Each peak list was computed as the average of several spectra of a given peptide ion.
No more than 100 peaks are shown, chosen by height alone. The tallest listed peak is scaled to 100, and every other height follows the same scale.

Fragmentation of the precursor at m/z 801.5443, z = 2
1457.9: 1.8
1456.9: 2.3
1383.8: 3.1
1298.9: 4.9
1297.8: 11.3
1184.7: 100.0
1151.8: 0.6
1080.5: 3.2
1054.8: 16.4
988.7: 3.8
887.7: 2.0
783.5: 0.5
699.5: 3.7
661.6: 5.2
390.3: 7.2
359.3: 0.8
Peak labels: 1184.7 [y8]; 1054.8 [b7]; 390.3 [a1]; 661.6 [y3]; 988.7 [y6]; 887.7 [y5]; 1151.8 [b8]
Peptide call: [iTRAQ8plex]-IPVTIIIPK[iTRAQ8plex] - near certain, 99%
Formula: C63[13C]14H136N16[15N]2O17
Calculated monoisotopic mass: 1601.0741 Da
Share of listed intensity explained: 81%
Cleavages seen: 6 of 8
Order not fixed by the main ion series: P2-V3

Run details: This one is from Arabidopsis thaliana. Ion dissociation was performed by CID. Fragments were measured at unit resolution, so match them within 0.5 m/z.